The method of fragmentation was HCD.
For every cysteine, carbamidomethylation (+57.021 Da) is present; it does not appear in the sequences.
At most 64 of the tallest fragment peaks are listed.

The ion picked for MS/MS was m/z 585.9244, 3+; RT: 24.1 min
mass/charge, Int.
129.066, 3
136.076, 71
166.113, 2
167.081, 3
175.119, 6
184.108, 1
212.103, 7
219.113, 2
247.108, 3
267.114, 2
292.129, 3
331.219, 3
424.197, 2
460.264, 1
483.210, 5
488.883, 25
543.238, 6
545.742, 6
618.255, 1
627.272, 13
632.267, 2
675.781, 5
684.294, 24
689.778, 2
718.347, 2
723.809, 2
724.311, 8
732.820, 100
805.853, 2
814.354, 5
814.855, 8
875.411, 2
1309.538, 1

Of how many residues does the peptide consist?
14 residues long.

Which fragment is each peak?
175.12 (y1 +R), 331.22 (y2 +R), 166.11 (y2^2), 460.26 (y3 +E), 718.35 (y5 +EE), 424.20 (y6^2 +E), 545.74 (y8^2 +NE), 627.27 (y9^2 +Y), 684.29 (y10^2 +N), 732.82 (y11^2 +P), 488.88 (y11^3), 814.35 (y12^2 +Y), 543.24 (y12^3), 129.07 (b2 +GA), 292.13 (b3 +Y), 675.78 (y10-NH3^2), 723.81 (y11-H2O^2), 724.31 (y11-NH3^2), 184.11 (int(PN-CO)), 212.10 (int(PN)), 618.26 (int(PNYNE)), 136.08 (immonium Y), 814.86 (y12^2 13C)

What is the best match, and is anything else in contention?
GAYPNYNEEEEERR (99%)